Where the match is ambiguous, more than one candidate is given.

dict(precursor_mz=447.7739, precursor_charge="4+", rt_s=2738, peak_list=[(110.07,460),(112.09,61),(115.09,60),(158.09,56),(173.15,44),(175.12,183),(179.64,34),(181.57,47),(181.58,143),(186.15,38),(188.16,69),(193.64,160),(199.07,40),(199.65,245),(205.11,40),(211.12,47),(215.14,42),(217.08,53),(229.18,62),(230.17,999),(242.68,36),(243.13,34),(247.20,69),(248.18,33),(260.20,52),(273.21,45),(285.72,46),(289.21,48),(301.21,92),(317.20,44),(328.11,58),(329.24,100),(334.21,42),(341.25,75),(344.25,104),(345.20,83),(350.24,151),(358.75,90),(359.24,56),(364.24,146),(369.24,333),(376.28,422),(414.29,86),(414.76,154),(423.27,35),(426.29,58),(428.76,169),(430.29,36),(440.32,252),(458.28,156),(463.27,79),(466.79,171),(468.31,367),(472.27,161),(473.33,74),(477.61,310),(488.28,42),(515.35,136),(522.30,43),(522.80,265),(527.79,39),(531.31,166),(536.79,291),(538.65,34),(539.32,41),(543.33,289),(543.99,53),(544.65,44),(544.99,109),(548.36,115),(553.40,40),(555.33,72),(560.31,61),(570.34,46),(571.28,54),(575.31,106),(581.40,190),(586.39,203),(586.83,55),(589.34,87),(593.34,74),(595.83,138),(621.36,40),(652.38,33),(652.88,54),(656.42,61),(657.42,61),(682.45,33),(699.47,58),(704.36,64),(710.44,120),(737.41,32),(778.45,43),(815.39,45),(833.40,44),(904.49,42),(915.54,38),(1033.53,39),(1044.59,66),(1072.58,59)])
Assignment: (tmt)-RVLEESELARK(tmt)
ID confidence: 99%
Molecular formula: C72[13C]8H140N20[15N]2O23 | Precursor error: -0.3 ppm | Intensity explained: 49% | Cleavages seen: 9 of 10 | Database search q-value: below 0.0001 | From protein: Neurabin-2 (Ppp1r9b, Q6R891) | Residues: 781-791 | Species: Mus musculus | Order taken from the database: A9-R10
Annotation: 112.09 immonium R-NH3, 193.64 b1 2+, 230.17 cleaved tag, 350.24 y4-NH3 2+, 358.75 y4 2+, 364.24 b4 2+, 376.28 y1, 414.76 y5-NH3 2+, 423.27 y5 2+, 428.76 b5 2+, 458.28 y6-NH3 2+, 463.27 b6-H2O 2+, 466.79 y6 2+, 468.31 b2-NH3, 472.27 b6 2+, 515.35 y2-NH3, 522.30 y7-H2O 2+, 522.80 y7-NH3 2+, 527.79 b7-H2O 2+, 531.31 y7 2+, 536.79 b7 2+, 581.40 b3-NH3, 586.39 y3-NH3, 586.83 y8-H2O 2+, 593.34 b8 2+, 595.83 y8 2+, 652.38 y9 2+, 699.47 y4-NH3, 710.44 b4-NH3, 915.54 y6-NH3, 1044.59 y7-NH3, 1072.58 b7

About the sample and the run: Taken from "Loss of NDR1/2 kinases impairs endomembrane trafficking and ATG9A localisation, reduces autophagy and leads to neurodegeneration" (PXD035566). Sample source (organism): Mus musculus. Conditions of this sample: strain: C57BL/6J background; material: hippocampus; time: postnatal day 20; extract: total proteome (phospho-enrichment flow-through), high-pH reversed-phase fraction; tmt mix: 5 control and 5 Ndr1/2 double knockout hippocampi; fraction: high-pH fraction 4. The sample was digested using trypsin. Data were collected with HCD fragmentation on Orbitrap Eclipse.